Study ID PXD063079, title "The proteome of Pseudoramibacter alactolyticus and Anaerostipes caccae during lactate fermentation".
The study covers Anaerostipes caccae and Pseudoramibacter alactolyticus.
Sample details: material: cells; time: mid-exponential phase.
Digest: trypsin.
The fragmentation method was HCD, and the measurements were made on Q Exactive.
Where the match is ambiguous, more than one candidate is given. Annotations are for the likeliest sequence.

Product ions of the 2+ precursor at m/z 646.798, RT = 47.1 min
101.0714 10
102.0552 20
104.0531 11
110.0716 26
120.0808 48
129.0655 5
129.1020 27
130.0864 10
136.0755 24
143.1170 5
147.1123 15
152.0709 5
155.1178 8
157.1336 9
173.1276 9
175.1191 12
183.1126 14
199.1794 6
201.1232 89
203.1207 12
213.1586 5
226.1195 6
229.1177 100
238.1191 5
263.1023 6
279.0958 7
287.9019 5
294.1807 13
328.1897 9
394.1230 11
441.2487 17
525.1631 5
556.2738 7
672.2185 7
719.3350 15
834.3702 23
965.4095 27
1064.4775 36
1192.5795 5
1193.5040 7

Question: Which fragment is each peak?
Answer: {"147.1123": "y1", "294.1807": "y2", "441.2487": "y3", "556.2738": "y4", "719.3350": "y5", "834.3702": "y6", "965.4095": "y7", "1064.4775": "y8", "1193.5040": "y9", "229.1177": "b2", "328.1897": "b3", "129.1020": "y1-H2O", "130.0864": "y1-NH3", "201.1232": "a2", "263.1023": "DF internal", "279.0958": "DY internal", "394.1230": "DYD internal", "525.1631": "MDYD internal", "102.0552": "immonium E", "104.0531": "immonium M", "120.0808": "immonium F", "136.0755": "immonium Y"}

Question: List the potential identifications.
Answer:
1) VEVMDYDFFK 99%

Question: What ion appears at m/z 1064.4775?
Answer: m/z 1064.4775 is y8: the last 8 residues (VMDYDFFK), charge 1+.

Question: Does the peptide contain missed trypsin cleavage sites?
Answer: Zero missed sites.